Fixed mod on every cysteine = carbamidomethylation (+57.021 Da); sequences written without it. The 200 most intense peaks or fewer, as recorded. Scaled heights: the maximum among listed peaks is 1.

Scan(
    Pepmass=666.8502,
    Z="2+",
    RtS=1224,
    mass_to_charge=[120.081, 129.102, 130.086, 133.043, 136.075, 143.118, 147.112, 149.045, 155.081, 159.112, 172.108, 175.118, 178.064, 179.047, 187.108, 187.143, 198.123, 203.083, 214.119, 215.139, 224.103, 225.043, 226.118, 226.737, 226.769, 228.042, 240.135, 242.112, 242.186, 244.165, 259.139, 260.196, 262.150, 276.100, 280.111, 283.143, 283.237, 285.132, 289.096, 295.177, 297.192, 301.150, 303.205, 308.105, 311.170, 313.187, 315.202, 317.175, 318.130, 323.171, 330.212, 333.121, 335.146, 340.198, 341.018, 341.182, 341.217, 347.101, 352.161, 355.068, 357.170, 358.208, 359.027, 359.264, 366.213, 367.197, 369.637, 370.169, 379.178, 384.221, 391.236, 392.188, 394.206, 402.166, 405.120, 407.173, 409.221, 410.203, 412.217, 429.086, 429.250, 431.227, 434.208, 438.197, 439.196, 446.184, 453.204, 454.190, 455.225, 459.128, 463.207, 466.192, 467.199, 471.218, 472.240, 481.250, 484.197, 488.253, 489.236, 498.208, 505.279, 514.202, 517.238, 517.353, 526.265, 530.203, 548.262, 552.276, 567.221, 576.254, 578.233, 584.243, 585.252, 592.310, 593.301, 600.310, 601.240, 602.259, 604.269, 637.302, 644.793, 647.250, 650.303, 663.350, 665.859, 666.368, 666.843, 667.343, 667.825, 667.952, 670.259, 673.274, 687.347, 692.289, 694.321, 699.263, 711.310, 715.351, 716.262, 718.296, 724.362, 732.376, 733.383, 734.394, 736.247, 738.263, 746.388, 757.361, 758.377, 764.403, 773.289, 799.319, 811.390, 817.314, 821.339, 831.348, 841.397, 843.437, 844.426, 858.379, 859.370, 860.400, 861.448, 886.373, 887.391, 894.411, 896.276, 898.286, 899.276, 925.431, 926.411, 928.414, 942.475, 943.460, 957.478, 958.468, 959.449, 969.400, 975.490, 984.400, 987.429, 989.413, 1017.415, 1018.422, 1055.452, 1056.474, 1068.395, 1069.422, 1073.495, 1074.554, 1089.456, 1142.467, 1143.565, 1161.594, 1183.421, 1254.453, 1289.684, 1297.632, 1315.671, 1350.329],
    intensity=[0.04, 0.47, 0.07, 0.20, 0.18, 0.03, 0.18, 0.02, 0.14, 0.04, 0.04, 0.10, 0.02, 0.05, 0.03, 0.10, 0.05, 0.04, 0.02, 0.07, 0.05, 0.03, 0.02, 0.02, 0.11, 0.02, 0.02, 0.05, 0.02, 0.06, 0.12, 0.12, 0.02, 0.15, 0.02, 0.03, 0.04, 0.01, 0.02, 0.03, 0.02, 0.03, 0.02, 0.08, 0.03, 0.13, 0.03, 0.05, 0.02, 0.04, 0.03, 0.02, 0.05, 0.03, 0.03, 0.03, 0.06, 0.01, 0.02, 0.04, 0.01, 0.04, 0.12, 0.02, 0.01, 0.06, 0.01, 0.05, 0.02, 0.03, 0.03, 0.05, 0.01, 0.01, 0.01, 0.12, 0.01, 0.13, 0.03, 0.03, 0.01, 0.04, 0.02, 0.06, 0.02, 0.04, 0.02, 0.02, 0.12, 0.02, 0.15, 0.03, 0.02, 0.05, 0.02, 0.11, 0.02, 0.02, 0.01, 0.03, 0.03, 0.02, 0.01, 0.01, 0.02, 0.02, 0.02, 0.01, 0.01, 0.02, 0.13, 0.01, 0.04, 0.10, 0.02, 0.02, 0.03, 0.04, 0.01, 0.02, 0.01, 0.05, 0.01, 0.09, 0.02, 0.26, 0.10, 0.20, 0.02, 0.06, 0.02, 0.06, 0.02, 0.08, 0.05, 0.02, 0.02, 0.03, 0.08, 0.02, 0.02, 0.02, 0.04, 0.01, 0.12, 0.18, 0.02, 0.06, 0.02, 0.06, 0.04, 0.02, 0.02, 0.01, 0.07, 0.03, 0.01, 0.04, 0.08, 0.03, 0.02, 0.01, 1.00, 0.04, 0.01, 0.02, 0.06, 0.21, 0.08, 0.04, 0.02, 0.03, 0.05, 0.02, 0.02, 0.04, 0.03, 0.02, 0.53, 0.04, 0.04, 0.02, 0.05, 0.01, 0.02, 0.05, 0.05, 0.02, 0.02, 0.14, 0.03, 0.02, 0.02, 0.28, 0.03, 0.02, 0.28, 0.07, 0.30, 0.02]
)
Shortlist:
  [Carbamyl]-KSVNPTASNMLK, probable, 90%
Modifications: carbamylation on the N-terminus; Monoisotopic mass: 1331.6867 Da; Share of listed intensity explained: 35%; From protein: BATXCRISP1 (A0A1L8D673); Protein positions: 46-57; Neutral mass: 1331.686 Da; Order not fixed by the main ion series: P5-T6
Peak labels:
129.10	y1-H2O
130.09	y1-NH3
147.11	y1
172.11	b1
242.11	b2-NH3
242.19	y2-H2O
259.14	b2
260.20	y2
301.15	internal-SVN
311.17	internal-VNP
323.17	y6-H2O++
330.21	a3
333.12	internal-SNM
340.20	b3-H2O
341.18	b3-NH3
358.21	b3
391.24	y3
412.22	internal-VNPT
431.23	y8++
455.23	b4-NH3
471.22	internal-PTASN
488.25	y9++
505.28	y4
552.28	b5-NH3
592.31	y5
602.26	internal-PTASNM
663.35	y6
724.36	b7-NH3
746.39	y7-H2O
811.39	b8-NH3
843.44	y8-H2O
844.43	y8-NH3
861.45	y8
925.43	b9-NH3
957.48	y9-H2O
958.47	y9-NH3
975.49	y9
1056.47	b10-NH3
1073.50	b10
1074.55	y10
1161.59	y11

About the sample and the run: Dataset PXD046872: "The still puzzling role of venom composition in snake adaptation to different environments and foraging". The sample: material: venom (pooled per species); extract: in-solution tryptic digest (FASP); setting: wild-caught, Amazon rainforest. Protein digestion was performed with trypsin. The mass spectrometer used for acquisition was Orbitrap Exploris 480.